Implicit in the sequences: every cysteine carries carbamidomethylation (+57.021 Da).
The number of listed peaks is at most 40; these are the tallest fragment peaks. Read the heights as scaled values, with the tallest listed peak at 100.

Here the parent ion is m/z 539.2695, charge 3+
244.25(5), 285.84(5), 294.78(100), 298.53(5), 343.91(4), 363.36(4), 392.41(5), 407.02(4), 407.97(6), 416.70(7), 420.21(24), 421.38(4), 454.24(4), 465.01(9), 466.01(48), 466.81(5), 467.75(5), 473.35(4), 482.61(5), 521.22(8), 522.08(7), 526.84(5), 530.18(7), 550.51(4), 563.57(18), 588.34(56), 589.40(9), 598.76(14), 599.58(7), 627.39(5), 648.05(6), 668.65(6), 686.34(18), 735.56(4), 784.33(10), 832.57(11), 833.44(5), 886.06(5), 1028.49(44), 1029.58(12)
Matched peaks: 420.21 is y(4), 588.34 is y(6), 832.57 is y(8), 416.70 is y(8)(2+), 648.05 is y(12)(2+), 784.33 is b(7), 1028.49 is b(9), 563.57 is b(10)(2+), 598.76 is b(11)(2+), 627.39 is b(12)(2+), 530.18 is b(5)-18, 686.34 is b(7)-98, 343.91 is b(7)-98(2+), 392.41 is b(8)-98(2+), 466.01 is b(9)-98(2+) or y(9)(2+), 421.38 is y(4) 13C, 589.40 is y(6) 13C, 833.44 is y(8) 13C, 1029.58 is b(9) 13C
Rank 1: S(+79.97)GPLLHVPFPAGTSR
Chance of being right: 0.99
Formula: C70H111N20O22P; Calculated mass: 1614.7919 Da; Precursor error: -3.3 ppm; Explained intensity: 60%; Bonds covered: 6 of 14; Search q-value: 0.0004; Neutral mass: 1614.787 Da; Order not shown by the fragments: S1-P3, L4-V7, P8-F9, T13-R15

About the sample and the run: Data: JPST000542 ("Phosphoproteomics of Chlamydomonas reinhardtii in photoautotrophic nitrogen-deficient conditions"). Sample details: organism: Chlamydomonas reinhardtii; material: cells; medium: photoautotrophic, nitrogen-deficient, air with 5% CO2. The protein sample was treated with trypsin for digestion. Spectra were acquired on LTQ Orbitrap. Low-resolution MS/MS; allow 0.5 m/z on fragment masses.